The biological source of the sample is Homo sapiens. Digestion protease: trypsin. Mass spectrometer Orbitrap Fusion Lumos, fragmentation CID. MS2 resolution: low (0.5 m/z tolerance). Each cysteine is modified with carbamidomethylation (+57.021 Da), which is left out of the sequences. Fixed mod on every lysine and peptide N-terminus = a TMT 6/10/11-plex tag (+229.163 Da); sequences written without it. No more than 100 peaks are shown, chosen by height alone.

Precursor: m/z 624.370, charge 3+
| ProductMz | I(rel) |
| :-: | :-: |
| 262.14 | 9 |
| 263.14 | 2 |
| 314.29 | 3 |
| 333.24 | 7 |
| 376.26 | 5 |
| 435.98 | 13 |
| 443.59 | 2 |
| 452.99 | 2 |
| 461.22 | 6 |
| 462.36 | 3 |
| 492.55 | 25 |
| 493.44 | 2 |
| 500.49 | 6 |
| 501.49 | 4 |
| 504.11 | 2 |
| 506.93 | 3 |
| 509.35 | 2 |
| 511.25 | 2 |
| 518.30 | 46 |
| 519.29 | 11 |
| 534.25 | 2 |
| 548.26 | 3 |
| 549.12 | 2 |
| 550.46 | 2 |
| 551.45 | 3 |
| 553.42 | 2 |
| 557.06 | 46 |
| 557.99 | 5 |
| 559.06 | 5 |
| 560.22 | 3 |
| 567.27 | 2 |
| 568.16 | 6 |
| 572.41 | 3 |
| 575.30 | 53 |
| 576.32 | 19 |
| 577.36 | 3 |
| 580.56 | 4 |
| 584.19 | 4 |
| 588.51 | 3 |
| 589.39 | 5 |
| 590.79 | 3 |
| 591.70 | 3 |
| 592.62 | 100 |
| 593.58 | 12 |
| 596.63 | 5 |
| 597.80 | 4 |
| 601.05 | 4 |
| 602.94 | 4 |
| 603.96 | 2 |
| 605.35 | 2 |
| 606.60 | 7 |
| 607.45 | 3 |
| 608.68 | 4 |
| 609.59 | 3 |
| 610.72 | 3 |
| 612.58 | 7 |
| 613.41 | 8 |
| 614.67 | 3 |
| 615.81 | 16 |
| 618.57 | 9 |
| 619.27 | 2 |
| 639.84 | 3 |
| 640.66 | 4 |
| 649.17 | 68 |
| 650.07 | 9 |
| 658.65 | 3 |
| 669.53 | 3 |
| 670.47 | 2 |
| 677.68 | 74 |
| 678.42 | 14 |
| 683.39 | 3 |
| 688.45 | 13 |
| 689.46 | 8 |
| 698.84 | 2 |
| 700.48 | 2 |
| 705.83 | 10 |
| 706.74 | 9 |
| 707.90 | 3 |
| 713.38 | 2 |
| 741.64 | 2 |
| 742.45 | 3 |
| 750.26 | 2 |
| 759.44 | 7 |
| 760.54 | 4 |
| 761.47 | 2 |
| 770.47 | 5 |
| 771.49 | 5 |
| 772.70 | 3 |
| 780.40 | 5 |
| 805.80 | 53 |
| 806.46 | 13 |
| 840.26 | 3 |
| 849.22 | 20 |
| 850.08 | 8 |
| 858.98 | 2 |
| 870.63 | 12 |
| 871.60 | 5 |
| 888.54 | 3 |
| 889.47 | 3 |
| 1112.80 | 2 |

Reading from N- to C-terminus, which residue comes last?
Arginine, i.e. R.

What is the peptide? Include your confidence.
#1 MLLIAVLEAIGGQASR (almost certain, 99%)

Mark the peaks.
262.14 = y2, 435.98 = y9-H2O++ or b6++, 461.22 = y4, 492.55 = y10-H2O++ or b7++, 518.30 = y5, 519.29 = y5 iso1, 557.06 = b8++, 575.30 = y6, 576.32 = y6 iso1, 592.62 = b9++, 618.57 = prec-H2O+++, 649.17 = b10++, 677.68 = b11++, 688.45 = y7, 689.46 = y7 iso1, 700.48 = b4, 705.83 = b12++, 759.44 = y8, 760.54 = y8 iso1, 771.49 = b5, 805.80 = b14++, 849.22 = b15++, 870.63 = b6, 871.60 = b6 iso1, 888.54 = y9, 1112.80 = b8

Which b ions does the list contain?
b4, b5, b6, b8, b9, b10, b11, b12, b14 and b15.